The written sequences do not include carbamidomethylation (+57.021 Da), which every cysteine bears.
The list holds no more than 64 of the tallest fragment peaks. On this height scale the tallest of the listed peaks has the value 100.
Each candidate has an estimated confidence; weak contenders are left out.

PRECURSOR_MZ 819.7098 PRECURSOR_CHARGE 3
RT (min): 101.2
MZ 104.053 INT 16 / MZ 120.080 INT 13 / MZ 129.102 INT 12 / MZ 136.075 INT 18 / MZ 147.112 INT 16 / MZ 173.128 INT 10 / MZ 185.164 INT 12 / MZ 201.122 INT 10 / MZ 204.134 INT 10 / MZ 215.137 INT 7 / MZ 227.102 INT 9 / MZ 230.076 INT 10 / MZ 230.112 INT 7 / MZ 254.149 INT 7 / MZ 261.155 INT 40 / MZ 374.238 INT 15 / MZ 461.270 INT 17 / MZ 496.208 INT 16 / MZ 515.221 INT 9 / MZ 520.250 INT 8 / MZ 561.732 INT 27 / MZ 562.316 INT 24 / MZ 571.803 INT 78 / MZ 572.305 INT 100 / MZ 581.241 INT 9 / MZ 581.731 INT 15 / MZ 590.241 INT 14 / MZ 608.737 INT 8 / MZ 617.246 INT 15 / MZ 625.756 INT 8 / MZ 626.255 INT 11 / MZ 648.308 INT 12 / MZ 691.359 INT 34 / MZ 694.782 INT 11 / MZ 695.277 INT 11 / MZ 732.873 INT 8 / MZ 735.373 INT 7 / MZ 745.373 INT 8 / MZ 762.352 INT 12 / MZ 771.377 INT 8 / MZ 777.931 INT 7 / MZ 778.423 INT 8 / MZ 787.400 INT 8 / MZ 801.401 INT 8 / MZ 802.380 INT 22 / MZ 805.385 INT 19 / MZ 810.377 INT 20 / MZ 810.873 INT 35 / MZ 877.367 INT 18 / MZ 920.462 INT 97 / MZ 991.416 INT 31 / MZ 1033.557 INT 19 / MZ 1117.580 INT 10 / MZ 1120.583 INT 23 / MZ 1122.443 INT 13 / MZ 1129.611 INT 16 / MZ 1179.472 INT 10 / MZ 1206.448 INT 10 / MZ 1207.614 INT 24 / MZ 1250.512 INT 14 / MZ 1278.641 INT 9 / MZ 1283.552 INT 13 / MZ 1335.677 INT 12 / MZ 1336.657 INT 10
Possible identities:
#1 SREFGANDNMGASSITQETSLGGK: 0.99
Protein match: Polymeric immunoglobulin receptor (PIGR, P01833) | Position in protein: 689-712 | Precursor neutral mass: 2456.108 Da
Ion assignments:
m/z 104.05: Imm-M
m/z 120.08: Imm-F
m/z 129.10: y1-H2O
m/z 147.11: y1
m/z 173.13: internal SI-CO
m/z 201.12: internal SI
m/z 204.13: y2
m/z 215.14: internal IT
m/z 230.08: internal ND
m/z 230.11: internal TQ
m/z 261.16: y3
m/z 374.24: y4
m/z 461.27: y5
m/z 496.21: b9++
m/z 520.25: b4
m/z 561.73: b10++
m/z 562.32: y6
m/z 581.24: b11-H2O++
m/z 581.73: b11-NH3++
m/z 590.24: b11++
m/z 617.25: b12-NH3++
m/z 625.76: b12++
m/z 626.26: b12++ iso1
m/z 648.31: b6
m/z 691.36: y7
m/z 762.35: b7
m/z 801.40: y8-H2O
m/z 802.38: y8-NH3
m/z 877.37: b8
m/z 920.46: y9
m/z 991.42: b9
m/z 1033.56: y10
m/z 1120.58: y11
m/z 1122.44: b10
m/z 1179.47: b11
m/z 1207.61: y12
m/z 1250.51: b12
m/z 1278.64: y13
m/z 1335.68: y14

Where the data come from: Material from Homo sapiens was analysed. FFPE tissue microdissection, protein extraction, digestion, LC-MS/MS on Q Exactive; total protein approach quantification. The sample: material: colorectal tissue, microdissected cells (FFPE); clinical group: adenoma. For these spectra the fragmentation method was HCD.